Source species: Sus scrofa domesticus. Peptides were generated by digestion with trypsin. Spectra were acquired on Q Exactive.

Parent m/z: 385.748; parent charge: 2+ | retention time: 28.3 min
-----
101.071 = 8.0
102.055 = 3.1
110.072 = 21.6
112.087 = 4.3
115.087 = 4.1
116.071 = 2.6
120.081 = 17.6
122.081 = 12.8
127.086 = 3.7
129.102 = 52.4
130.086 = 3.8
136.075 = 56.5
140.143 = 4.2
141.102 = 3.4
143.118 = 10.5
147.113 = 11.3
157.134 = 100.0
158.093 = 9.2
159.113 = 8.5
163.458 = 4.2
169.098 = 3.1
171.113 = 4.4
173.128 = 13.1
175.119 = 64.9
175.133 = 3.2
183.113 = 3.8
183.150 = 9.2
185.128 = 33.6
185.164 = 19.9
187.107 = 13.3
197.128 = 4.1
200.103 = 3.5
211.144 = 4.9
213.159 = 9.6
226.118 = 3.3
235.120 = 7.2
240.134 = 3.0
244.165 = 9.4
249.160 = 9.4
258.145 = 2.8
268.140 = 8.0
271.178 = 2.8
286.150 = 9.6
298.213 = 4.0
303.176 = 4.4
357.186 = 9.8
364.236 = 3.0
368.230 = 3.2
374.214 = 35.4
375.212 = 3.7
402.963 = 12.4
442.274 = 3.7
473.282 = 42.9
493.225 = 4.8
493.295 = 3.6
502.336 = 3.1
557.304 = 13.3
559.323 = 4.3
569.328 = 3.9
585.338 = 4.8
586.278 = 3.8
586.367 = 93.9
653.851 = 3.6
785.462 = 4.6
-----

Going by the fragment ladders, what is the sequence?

The neutral mass is 769.481 Da for the 2+ precursor at m/z 385.748.

Stepping through the y ions from the C-terminus, beginning from water plus a proton (19.018):
y1 175.119: +156.101 = R
y2 303.176: +128.057 = Q
y3 374.214: +71.038 = A
y4 473.282: +99.068 = V
y5 586.367: +113.085 = L/I
MH+ exceeds the last y ion by 184.12, corresponding to tentatively A + L/I, order unknown

b series read N-terminus first; origin at a proton (1.007):
b2 185.128: +184.121 = tentatively A + L/I, order unknown
b3 298.213: +113.085 = L/I

Result: [184.121]LVAQR, incomplete where a mass is shown. Mass does not tell L from I, so L stands for either.

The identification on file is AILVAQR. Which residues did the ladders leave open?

- AI: calculated 184.121, observed 184.121
Whole peptide: calculated 769.481 Da, measured 769.481.

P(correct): 98%
Assigned peaks:
m/z 101.071: immonium Q
m/z 112.087: immonium R-NH3
m/z 143.118: VA-CO internal
m/z 157.134: a2
m/z 158.093: y1-NH3
m/z 171.113: VA internal
m/z 175.119: y1
m/z 185.128: b2
m/z 185.164: LV-CO internal
m/z 200.103: AQ internal
m/z 213.159: LV internal
m/z 286.150: y2-NH3
m/z 298.213: b3
m/z 303.176: y2
m/z 357.186: y3-NH3
m/z 374.214: y3
m/z 473.282: y4
m/z 586.367: y5